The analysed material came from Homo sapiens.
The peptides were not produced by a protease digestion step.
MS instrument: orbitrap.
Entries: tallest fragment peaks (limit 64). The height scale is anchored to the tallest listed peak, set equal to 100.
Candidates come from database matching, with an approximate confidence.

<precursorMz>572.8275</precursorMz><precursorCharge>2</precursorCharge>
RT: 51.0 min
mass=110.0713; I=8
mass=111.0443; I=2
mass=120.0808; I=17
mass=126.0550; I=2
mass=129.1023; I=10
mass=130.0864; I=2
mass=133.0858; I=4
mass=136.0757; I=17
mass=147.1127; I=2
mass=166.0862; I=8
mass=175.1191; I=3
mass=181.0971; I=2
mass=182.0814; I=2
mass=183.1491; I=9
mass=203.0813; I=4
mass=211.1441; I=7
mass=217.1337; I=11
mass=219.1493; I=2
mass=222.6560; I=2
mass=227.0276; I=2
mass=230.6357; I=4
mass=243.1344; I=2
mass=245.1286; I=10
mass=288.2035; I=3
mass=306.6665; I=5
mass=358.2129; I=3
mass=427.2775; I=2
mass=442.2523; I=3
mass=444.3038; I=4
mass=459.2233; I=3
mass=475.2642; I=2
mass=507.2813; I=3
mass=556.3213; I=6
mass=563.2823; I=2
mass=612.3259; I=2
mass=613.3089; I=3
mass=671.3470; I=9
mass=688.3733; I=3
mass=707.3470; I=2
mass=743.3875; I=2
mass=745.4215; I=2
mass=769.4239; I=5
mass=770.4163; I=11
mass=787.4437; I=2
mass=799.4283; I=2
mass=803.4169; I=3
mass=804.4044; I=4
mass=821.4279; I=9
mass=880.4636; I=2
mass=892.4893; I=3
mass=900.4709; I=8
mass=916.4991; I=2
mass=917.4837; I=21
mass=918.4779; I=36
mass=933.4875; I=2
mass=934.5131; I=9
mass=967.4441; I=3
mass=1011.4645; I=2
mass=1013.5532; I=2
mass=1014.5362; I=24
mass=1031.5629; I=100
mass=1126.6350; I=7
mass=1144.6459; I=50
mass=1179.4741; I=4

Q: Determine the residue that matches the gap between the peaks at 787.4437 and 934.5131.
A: The residue mass of phenylalanine (F) is 147.0684, which matches the gap of 147.0694.

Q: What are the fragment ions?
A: {"120.0808": "F immonium", "183.1491": "a2", "211.1441": "b2", "217.1337": "internal PF-CO", "245.1286": "internal PF", "288.2035": "y2", "358.2129": "b3", "427.2775": "y3-NH3", "442.2523": "internal ERR", "444.3038": "y3", "459.2233": "internal PFVD", "507.2813": "b8^2+", "556.3213": "y4-NH3", "671.3470": "y5-NH3", "688.3733": "y5", "770.4163": "y6-NH3", "787.4437": "y6", "916.4991": "y7-H2O", "917.4837": "y7-NH3", "934.5131": "y7", "1013.5532": "b8", "1014.5362": "y8-NH3", "1031.5629": "y8", "1144.6459": "p"}

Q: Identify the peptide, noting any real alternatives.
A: LPFVDERRL
Est. probability: 99%
Other contenders: none